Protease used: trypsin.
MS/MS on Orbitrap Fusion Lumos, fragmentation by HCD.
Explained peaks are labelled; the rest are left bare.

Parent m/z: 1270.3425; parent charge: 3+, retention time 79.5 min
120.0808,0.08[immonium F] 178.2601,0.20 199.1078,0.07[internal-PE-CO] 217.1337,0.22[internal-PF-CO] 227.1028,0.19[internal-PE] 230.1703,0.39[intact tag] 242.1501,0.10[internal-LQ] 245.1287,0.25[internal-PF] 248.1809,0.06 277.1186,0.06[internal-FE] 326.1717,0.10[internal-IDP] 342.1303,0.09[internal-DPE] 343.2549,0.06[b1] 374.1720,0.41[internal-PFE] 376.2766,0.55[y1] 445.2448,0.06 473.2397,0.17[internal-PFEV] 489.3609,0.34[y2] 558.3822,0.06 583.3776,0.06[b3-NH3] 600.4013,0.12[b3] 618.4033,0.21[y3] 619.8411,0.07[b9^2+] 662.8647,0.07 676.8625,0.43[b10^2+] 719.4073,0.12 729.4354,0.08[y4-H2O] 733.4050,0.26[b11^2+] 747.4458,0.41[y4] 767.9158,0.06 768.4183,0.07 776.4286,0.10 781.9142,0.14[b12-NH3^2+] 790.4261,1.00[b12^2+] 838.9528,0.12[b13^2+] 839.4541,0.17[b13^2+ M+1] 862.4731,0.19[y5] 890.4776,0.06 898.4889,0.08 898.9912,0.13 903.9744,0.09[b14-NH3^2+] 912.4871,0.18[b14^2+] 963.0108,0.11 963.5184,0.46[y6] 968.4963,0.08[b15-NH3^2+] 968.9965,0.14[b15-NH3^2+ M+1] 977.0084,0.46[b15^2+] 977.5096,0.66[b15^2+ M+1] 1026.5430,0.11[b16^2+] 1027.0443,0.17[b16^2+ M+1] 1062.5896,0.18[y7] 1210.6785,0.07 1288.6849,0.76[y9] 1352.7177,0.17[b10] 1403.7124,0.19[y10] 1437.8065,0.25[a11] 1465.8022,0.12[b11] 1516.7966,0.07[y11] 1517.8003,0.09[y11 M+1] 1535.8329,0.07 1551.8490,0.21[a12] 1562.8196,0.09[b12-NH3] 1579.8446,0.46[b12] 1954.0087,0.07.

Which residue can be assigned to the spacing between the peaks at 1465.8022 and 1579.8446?
Difference 114.0424, in line with asparagine (N) (residue mass 114.0429).

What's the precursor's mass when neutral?
3808.006 Da, found by subtracting 1.00728 from the m/z and multiplying the difference by 3.

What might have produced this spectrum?
[TMT6plex]-LTRPGSSYFNLNPFEVLQIDPEVTDEEIK[TMT6plex] - 99%

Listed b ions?
b1, b3, b9, b10, b11, b12, b13, b14, b15 and b16.

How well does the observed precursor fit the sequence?
Error +2.1 ppm vs. calculated m/z 1270.3398.

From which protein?
DnaJ homolog subfamily C member 8 (Dnajc8, A0A9J7JFJ1), residues 46 to 74.

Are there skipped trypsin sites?
Missed sites: 0.